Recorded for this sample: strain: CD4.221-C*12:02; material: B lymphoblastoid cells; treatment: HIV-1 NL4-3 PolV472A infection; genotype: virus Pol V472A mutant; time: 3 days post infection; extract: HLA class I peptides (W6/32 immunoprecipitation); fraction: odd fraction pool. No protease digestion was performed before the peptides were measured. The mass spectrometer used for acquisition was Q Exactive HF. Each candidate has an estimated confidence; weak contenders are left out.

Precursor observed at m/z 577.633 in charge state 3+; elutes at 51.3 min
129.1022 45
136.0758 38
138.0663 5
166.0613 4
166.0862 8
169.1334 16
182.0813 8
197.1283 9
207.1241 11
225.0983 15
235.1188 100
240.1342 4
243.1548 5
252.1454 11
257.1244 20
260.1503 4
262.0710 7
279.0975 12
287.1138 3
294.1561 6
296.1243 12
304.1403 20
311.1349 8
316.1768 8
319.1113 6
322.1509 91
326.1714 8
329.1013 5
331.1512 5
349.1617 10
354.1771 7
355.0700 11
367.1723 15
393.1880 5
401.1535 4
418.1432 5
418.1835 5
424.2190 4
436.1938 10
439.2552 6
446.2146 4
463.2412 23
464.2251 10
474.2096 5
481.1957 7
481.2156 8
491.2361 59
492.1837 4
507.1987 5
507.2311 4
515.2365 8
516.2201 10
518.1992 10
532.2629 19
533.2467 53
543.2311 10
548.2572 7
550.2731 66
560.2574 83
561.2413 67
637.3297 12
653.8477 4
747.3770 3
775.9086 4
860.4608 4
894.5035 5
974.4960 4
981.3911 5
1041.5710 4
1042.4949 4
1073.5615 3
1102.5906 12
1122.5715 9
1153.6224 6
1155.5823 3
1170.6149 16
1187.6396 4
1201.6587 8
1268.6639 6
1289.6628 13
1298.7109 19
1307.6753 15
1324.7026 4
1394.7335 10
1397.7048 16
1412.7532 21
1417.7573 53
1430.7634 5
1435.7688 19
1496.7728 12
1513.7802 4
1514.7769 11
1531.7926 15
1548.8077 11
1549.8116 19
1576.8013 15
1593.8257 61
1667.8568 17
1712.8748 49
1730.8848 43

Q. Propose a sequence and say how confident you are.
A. HPVELLARDFEKNY 99%

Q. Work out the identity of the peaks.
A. 136.0758 -> imm(Y); 182.0813 -> y1; 207.1241 -> a2; 235.1188 -> b2; 279.0975 -> y2-NH3; 296.1243 -> y2; 316.1768 -> b3-H2O; 326.1714 -> internal PVE; 424.2190 -> y3; 439.2552 -> internal PVEL; 1042.4949 -> y8; 1155.5823 -> y9; 1268.6639 -> y10; 1289.6628 -> b11-H2O; 1307.6753 -> b11; 1397.7048 -> y11; 1417.7573 -> b12-H2O; 1435.7688 -> b12; 1496.7728 -> y12; 1531.7926 -> b13-H2O; 1549.8116 -> b13; 1576.8013 -> y13-NH3; 1593.8257 -> y13; 1730.8848 -> precursor

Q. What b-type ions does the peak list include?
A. b2, b11, b12 and b13.

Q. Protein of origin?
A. SPARC (SPARC, P09486, Homo sapiens), residues 211 to 224.